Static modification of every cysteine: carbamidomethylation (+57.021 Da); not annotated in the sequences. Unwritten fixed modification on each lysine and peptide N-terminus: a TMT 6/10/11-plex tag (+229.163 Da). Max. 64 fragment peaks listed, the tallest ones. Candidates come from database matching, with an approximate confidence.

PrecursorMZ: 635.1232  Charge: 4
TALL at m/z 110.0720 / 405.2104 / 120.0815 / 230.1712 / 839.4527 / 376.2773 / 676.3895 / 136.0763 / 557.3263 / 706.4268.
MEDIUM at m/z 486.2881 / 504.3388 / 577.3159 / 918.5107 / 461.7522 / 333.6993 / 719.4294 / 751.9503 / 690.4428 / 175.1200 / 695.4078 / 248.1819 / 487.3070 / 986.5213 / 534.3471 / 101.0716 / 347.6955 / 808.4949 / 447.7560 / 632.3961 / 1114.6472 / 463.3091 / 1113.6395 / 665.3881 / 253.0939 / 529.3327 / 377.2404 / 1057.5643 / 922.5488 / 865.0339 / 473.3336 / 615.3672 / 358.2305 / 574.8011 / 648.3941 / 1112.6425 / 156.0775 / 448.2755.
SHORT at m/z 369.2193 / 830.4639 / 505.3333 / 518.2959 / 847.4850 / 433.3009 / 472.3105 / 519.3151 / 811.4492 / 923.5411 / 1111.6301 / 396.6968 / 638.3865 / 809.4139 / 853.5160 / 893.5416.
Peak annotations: 101.0716 [immonium Q] | 110.0720 [immonium H] | 120.0815 [immonium F] | 175.1200 [y1+] | 230.1712 [cleaved tag] | 253.0939 [HD internal] | 347.6955 [b4++] | 358.2305 [b1+] | 396.6968 [b5-NH3++] | 405.2104 [b5++] | 461.7522 [b6++] | 472.3105 [NK internal] | 486.2881 [b2+] | 518.2959 [b7++] | 529.3327 [a3+] | 557.3263 [b3+] | 615.3672 [y14+++] | 638.3865 [y9++] | 695.4078 [y10++] | 706.4268 [y6+] | 751.9503 [y11++] | 808.4949 [y12++] | 809.4139 [b5+] | 865.0339 [y13++] | 918.5107 [y8+] | 922.5488 [y14++]
What it could be:
#1 QQAHDLLINKPDGTFLLR [secure, 99%]
Modifications: only the fixed ones
Monoisotopic mass: 2536.4531 Da
Precursor error: +4.2 ppm
Backbone bonds with an ion: 12 of 17
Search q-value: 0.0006
Precursor neutral mass: 2536.464 Da
Stretches of unproven order: P11-D12, G13-L17

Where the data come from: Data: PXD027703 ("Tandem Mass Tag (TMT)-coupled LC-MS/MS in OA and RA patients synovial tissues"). Origin (species): Homo sapiens. The sample: run type: fraction series; material: synovial tissue; mixed groups: rheumatoid arthritis pools and osteoarthritis pools; extract: high pH reversed-phase peptide fraction. The enzyme used for digestion was trypsin. These are HCD spectra acquired on Q Exactive.